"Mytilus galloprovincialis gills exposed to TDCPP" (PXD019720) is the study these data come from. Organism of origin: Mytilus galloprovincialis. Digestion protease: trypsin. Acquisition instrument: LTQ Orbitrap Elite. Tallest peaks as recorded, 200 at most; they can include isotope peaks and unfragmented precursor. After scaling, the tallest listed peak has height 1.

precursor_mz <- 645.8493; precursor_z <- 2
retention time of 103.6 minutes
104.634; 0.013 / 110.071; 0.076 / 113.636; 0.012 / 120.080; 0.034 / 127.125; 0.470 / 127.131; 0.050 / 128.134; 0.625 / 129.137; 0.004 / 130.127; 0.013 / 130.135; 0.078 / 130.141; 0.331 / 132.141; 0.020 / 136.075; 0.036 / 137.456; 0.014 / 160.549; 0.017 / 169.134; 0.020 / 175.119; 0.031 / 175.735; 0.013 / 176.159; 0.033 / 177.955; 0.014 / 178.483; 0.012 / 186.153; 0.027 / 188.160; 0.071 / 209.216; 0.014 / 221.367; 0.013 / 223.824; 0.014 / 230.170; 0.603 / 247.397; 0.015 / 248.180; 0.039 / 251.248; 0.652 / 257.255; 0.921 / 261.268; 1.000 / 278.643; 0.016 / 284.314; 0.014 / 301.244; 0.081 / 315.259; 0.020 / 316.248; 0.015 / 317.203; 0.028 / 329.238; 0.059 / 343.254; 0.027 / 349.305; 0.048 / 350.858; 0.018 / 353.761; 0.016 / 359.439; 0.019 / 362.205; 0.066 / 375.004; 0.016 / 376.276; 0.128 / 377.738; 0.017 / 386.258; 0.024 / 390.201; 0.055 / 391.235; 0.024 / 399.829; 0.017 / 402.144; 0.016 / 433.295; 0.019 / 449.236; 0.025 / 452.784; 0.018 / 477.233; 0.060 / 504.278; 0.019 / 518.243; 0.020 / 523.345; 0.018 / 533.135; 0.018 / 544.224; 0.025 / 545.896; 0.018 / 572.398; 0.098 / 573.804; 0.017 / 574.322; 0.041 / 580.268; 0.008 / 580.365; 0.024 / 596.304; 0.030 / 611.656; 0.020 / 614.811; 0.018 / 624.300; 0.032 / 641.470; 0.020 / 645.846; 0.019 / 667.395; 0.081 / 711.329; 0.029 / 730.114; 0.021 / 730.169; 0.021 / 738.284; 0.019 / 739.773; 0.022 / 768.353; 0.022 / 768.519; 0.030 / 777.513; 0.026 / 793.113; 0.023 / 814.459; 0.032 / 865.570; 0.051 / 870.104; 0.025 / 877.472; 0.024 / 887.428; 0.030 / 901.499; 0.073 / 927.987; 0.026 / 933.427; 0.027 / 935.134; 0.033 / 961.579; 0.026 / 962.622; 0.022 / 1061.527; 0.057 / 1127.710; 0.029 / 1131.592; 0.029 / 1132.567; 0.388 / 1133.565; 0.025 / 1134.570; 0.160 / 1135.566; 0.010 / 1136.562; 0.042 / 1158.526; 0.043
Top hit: (+229.16)-C(+57.02)SFSGFK(+229.16) (prob. 90%)
Elemental formula: C53[13C]8H93N11[15N]2O15S | Calculated mass: 1289.6844 Da | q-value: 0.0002 | Neutral mass: 1289.684 Da
Peak annotations:
mz,ion
376.276,y1
523.345,y2
580.365,y3
667.395,y4
814.459,y5
901.499,y6
390.201,b1
477.233,b2
624.300,b3
711.329,b4
768.353,b5
362.205,a1
449.236,a2
596.304,a3
645.846,precursor++
120.080,immonium F
230.170,whole tag
127.125,reporter ion
127.131,reporter ion
128.134,reporter ion
129.137,reporter ion
130.135,reporter ion
130.141,reporter ion